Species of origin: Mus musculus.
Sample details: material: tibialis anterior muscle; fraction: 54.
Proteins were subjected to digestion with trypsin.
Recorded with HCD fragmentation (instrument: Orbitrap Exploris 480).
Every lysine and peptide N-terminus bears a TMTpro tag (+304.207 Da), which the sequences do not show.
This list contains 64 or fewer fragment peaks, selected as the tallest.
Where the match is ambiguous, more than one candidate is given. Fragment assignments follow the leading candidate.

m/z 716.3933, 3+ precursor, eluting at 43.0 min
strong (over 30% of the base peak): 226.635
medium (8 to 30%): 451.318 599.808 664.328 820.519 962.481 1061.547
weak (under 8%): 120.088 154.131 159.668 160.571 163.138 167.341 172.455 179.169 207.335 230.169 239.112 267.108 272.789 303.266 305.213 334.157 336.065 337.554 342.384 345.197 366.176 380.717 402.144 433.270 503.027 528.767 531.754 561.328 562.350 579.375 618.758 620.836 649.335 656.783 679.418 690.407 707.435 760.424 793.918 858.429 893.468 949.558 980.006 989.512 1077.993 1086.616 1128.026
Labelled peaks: {"962.481": "b6", "1061.547": "b7", "451.318": "y1", "820.519": "y4", "599.808": "b8²⁺", "664.328": "b9²⁺", "433.270": "b1", "305.213": "cleaved tag", "366.176": "VHE internal", "561.328": "b2", "949.558": "y5", "579.375": "y2", "707.435": "y3", "793.918": "y11²⁺", "760.424": "b4", "1086.616": "y6", "562.350": "y2-NH3", "690.407": "y3-NH3"}
First choice: QQQASDVHELQQK
Reliability: very strong
Molecular formula: C79[13C]14H153N23[15N]4O30
Matched intensity: 39%
Backbone bonds with an ion: 10 of 12
Species: Mus musculus